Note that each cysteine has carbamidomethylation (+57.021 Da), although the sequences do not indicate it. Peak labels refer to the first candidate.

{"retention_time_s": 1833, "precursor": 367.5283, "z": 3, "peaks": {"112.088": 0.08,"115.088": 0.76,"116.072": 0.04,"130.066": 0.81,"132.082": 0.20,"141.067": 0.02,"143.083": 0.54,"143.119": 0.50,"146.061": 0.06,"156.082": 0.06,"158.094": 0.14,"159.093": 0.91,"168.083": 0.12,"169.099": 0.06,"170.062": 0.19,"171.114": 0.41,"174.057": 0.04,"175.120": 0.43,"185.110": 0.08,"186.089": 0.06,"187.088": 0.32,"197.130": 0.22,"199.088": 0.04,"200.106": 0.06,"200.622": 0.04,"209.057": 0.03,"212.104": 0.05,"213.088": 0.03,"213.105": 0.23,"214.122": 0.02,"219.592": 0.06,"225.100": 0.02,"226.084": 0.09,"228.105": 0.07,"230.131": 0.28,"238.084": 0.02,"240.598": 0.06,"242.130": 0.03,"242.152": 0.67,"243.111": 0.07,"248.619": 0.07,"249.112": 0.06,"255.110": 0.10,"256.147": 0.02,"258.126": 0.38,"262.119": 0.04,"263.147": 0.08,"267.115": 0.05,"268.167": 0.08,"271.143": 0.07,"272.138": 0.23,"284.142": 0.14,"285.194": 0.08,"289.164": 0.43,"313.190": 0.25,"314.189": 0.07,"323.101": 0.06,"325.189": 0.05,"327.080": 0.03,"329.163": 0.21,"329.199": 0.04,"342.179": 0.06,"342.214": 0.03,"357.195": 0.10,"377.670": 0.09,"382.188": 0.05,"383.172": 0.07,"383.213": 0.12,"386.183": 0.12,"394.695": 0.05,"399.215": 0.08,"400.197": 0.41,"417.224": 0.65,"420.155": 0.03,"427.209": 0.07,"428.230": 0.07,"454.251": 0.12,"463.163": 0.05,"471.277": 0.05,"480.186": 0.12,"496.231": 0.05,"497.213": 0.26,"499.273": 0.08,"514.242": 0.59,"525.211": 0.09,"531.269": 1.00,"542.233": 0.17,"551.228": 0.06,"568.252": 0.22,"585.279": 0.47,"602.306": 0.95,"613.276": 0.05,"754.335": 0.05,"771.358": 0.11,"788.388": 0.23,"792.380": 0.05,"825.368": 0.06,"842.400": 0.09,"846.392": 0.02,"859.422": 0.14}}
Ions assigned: [(175.120, "y1"), (289.164, "y2"), (417.224, "y3"), (531.269, "y4"), (602.306, "y5"), (788.388, "y6"), (394.695, "y6²⁺"), (859.422, "y7"), (143.083, "b2"), (242.152, "b3"), (313.190, "b4"), (499.273, "b5"), (158.094, "y1-NH3"), (272.138, "y2-NH3"), (399.215, "y3-H2O"), (400.197, "y3-NH3"), (514.242, "y4-NH3"), (585.279, "y5-NH3"), (771.358, "y6-NH3"), (386.183, "y6-NH3²⁺"), (842.400, "y7-NH3"), (115.088, "a2"), (285.194, "a4"), (471.277, "a5"), (143.119, "int AV-CO"), (171.114, "int AV"), (186.089, "int AN"), (230.131, "int AW-CO"), (243.111, "int NQ"), (258.126, "int AW"), (329.163, "int AWA"), (357.195, "int VAW"), (428.230, "int AVAW"), (112.088, "R-NH3 immonium"), (159.093, "W immonium")]
Top candidate: AAVAWANQNR (99%)
Mods: none; Calculated monoisotopic mass: 1099.5523 Da; Mass error: +9.8 ppm; Bonds covered: 8 of 9; Protein: Enhancer of mRNA-decapping protein 3 (EDC3, Q96F86); Species: Homo sapiens

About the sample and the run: The analysed material came from Homo sapiens. Enzyme: trypsin. Tandem mass spectra were obtained by HCD.